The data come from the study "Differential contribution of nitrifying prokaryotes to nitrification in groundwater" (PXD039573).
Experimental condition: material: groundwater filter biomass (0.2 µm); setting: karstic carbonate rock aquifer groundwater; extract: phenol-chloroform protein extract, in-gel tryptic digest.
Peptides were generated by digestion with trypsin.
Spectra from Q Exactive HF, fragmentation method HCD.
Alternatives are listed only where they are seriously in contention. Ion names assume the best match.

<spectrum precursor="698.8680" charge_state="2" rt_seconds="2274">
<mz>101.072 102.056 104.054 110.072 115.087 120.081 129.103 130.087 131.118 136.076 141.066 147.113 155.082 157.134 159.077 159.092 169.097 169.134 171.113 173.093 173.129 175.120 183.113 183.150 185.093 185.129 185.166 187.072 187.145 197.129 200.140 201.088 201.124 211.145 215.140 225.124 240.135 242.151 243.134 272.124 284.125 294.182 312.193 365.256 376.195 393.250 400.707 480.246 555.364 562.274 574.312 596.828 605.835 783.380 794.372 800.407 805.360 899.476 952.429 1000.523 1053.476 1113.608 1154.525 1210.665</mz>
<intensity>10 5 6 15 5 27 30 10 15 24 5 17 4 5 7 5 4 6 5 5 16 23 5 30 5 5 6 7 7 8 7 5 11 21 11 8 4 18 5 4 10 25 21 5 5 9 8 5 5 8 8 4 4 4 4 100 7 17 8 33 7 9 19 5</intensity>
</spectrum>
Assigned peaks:
* 175.120 = y1
* 574.312 = y4
* 800.407 = y6
* 400.707 = y6^2
* 899.476 = y7
* 1000.523 = y8
* 1113.608 = y9
* 1210.665 = y10
* 605.835 = y10^2
* 187.072 = b2
* 284.125 = b3
* 783.380 = y6-17
* 596.828 = y10-18^2
* 480.246 = b5-18
* 159.077 = a2
* 294.182 = internal-PLT-18
* 312.193 = internal-PLT
* 102.056 = E immonium
* 110.072 = H immonium
* 136.076 = Y immonium
Shortlist: {"GEPLTVPEVHYR": "very high, 99%"}
Modifications: none
Chemical formula: C63H97N17O19
Monoisotopic mass: 1395.7147 Da
Mass error: +4.9 ppm
Backbone bonds with an ion: 7 of 11
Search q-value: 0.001
Observed mass: 1395.721 Da
Residues whose order the peaks leave open: G1-E2, P7-E8, V9-Y11